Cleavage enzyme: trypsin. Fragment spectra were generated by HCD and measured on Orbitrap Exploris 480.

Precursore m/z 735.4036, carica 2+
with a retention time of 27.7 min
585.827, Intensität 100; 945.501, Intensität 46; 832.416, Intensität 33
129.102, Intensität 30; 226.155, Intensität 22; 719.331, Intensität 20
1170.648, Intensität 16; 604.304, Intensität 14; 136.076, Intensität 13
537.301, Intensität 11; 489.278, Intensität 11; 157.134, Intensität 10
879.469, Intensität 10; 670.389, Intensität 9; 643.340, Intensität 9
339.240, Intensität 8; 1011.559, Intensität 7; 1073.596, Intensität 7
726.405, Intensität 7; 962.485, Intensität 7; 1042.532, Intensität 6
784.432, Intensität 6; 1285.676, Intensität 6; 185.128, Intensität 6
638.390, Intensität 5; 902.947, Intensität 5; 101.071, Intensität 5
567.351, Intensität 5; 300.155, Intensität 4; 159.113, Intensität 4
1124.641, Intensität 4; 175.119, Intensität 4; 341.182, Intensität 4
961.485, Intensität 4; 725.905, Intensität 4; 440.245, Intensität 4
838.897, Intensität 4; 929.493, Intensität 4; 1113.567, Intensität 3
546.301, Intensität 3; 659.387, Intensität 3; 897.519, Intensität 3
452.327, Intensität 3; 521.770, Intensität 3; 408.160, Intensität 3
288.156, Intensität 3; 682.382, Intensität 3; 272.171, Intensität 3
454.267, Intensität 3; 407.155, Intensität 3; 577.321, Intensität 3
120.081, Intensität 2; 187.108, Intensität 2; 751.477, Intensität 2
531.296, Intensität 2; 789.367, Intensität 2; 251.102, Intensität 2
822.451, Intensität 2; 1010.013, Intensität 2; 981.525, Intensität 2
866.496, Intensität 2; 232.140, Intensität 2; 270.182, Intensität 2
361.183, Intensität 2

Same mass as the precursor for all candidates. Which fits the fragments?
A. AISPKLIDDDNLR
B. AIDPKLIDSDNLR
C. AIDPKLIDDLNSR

C. Totals of matched b and y ions: 4 for A, 16 for B and 18 for C.

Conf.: near certain, 99%
Fragment assignments:
mz,ion
157.134,a2
175.119,y1
185.128,b2
226.155,int(PK)
300.155,b3
339.240,int(PKL)
341.182,int(DPK)
454.267,int(IDPK)
489.278,y4
537.301,y9++
567.351,int(PKLID)
585.827,y10++
604.304,y5
638.390,b6
643.340,y11++
682.382,int(PKLIDD)
719.331,y6
751.477,b7
832.416,y7
866.496,b8
945.501,y8
981.525,b9
1073.596,y9
1170.648,y10
1285.676,y11
Probably mixed in: SVTLKVDGEYAYGYLKNER (3+, m/z 735.71): b2 187.108, b3 288.156, y4 546.301, y5 659.387, y6 822.451, y7 879.469, b9 929.493, y8 1042.532, y9 1113.567